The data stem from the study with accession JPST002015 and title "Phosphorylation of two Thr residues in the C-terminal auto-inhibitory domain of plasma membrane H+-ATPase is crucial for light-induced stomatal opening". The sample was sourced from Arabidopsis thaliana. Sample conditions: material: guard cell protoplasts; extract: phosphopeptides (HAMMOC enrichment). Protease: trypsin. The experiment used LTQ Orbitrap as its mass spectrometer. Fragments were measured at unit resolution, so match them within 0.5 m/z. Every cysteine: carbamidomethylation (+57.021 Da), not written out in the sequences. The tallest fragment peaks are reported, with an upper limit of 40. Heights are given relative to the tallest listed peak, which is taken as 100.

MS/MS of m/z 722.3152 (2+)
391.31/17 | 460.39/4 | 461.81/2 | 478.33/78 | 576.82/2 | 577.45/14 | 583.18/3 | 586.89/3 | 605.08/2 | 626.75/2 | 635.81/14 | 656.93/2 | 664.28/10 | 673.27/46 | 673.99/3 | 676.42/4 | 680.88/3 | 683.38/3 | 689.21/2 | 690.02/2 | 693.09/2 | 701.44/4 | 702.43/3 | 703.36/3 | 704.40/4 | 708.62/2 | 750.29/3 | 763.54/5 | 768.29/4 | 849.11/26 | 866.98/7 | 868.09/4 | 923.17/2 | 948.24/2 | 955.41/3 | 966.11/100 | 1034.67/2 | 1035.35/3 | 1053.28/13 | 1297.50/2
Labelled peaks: 391.31 -> y3, 478.33 -> y4, 577.45 -> y5, 676.42 -> y6, 763.54 -> y7, 635.81 -> y11^2, 768.29 -> b6, 966.11 -> b8, 1053.28 -> b9, 1297.50 -> b11, 460.39 -> y4-H2O, 586.89 -> y11-H3PO4^2, 583.18 -> b5-H3PO4, 664.28 -> b5-NH3, 750.29 -> b6-H2O, 849.11 -> b7-H2O, 955.41 -> b9-H3PO4, 1035.35 -> b9-H2O, 673.27 -> precursor-H3PO4^2
Top hit: [Acetyl]-MDS[Phospho]PQSVVSPFK 99%
Calculated monoisotopic mass: 1442.6153 Da
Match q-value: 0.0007
Neutral mass: 1442.616 Da
Residues the ladder does not order: D2-Q5, P10-F11